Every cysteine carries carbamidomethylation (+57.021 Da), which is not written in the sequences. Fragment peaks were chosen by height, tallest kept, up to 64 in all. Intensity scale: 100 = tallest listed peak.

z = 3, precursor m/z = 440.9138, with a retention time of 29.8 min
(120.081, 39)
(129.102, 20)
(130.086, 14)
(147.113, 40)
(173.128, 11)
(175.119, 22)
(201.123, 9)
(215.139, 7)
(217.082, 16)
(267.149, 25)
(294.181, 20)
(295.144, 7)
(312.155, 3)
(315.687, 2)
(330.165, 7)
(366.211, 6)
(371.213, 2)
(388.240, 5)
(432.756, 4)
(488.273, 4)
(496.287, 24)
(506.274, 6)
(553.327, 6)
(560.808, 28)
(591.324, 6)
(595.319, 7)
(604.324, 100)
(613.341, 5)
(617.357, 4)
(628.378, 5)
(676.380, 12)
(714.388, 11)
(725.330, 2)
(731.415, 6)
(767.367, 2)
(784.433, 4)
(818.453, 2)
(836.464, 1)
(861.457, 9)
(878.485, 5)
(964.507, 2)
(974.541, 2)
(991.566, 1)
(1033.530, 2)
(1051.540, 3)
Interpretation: ISELFTLEGRR
Probability: 99%
Other candidates: nothing close
PTMs: none | Elemental formula: C58H97N17O18 | Precursor error: -0.1 ppm | Matched intensity: 63% | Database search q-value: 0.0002 | Protein: DNA polymerase epsilon catalytic subunit A (POLE, Q07864) | Protein positions: 1183-1193 | Taxon: Homo sapiens | Observed mass: 1319.720 Da | Residues whose order the peaks leave open: L7-E8, G9-R10
Assignments:
ion	m/z
imm F	120.081
a2	173.128
y1	175.119
b2	201.123
internal TL	215.139
internal SE	217.082
b3-H2O	312.155
y5²⁺	315.687
b3	330.165
y6²⁺	366.211
y3-NH3	371.213
y3	388.240
y8²⁺	496.287
y9²⁺	560.808
y10-H2O²⁺	595.319
y10²⁺	604.324
y5-NH3	613.341
y6-NH3	714.388
y6	731.415
y7-NH3	861.457
y7	878.485
y8-NH3	974.541
y8	991.566

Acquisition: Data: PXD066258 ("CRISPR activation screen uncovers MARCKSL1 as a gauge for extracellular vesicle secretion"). The sample originates from Homo sapiens. Digestion: trypsin. MS/MS fragmentation: HCD.